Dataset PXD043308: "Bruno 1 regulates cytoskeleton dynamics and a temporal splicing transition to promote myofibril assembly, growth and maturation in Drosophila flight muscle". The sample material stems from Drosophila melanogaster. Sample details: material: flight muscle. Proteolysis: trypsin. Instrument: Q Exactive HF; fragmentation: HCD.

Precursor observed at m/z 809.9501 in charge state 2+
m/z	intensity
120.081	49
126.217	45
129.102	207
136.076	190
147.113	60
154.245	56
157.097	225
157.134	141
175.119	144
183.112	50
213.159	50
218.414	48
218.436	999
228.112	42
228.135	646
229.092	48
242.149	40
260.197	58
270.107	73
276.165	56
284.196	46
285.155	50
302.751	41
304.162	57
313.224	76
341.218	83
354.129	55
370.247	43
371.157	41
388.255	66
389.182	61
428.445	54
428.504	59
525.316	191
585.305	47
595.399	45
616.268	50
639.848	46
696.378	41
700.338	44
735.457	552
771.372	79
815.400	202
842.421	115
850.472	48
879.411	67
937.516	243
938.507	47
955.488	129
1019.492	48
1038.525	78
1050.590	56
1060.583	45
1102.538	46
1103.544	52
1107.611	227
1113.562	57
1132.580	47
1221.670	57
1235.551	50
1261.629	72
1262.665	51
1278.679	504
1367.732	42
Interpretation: GVAIGNGLSDPLHQLK
Confidence: secure
Other candidates: nothing close
PTMs: none
Calculated mass: 1617.8839 Da
Mass error: +1.1 ppm
Matched intensity: 50%
Bond coverage: 13 of 15
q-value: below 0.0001
Protein match: Carboxypeptidase (anon-WO02059370.13, Q9VDT5)
Protein positions: 247-262
Measured neutral mass: 1617.886 Da
Stretches of unproven order: G1-V2, P11-L12
Fragment annotation:
* 129.10 = a2
* 147.11 = y1
* 157.10 = b2
* 228.14 = b3
* 229.09 = internal GNG
* 242.15 = internal QL
* 260.20 = y2
* 284.20 = internal VAI
* 285.16 = internal IGN
* 313.22 = a4
* 341.22 = b4
* 370.25 = y3-H2O
* 388.26 = y3
* 525.32 = y4
* 639.85 = y12++
* 696.38 = y13++
* 735.46 = y6
* 850.47 = y7
* 937.52 = y8
* 1050.59 = y9
* 1107.61 = y10
* 1221.67 = y11
* 1261.63 = y12-NH3
* 1278.68 = y12